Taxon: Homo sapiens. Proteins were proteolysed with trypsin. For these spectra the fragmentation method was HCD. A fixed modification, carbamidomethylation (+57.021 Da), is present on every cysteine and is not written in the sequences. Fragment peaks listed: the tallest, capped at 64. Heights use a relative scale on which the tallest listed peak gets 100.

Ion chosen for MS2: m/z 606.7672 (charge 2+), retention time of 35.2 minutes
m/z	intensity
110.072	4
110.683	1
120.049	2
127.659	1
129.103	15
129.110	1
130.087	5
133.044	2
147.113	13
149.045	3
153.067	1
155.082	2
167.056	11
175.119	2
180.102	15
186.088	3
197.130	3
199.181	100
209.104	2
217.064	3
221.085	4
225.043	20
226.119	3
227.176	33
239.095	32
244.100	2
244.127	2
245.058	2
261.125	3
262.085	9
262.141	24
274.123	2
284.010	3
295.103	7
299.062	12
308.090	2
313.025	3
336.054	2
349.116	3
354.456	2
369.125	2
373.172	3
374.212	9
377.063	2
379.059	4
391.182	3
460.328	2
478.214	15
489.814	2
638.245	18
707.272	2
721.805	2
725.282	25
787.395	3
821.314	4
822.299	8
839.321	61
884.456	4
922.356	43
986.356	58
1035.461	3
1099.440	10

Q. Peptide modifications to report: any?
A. Yes, modified as follows: oxidation on M3.

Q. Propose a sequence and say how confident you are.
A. LLM[Oxidation]NSCSEDK
How sure: 99%
Alternative assignments: none

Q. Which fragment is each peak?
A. 129.103 = y1-H2O; 130.087 = y1-NH3; 133.044 = imm. C(cam); 147.113 = y1; 199.181 = a2; 227.176 = b2; 244.127 = y2-H2O; 261.125 = internal LM[Oxidation]; 262.085 = internal M[Oxidation]N; 262.141 = y2; 349.116 = internal M[Oxidation]NS; 373.172 = y3-H2O; 374.212 = b3; 391.182 = y3; 478.214 = y4; 638.245 = y5; 707.272 = y6-H2O; 725.282 = y6; 821.314 = y7-H2O; 822.299 = y7-NH3; 839.321 = y7; 922.356 = y8-CH4SO; 986.356 = y8; 1099.440 = y9

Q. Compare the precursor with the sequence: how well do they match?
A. The deviation from the calculated m/z of 606.7654 is +3.0 ppm.

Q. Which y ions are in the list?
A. y1, y2, y3, y4, y5, y6, y7, y8 and y9.

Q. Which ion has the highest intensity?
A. At m/z 199.181 the ion is a2, which denotes the first 2 residues (LL), charge 1+, minus CO.

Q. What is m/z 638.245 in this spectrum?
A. The m/z 638.245 peak is y5, meaning the last 5 residues (CSEDK), charge 1+.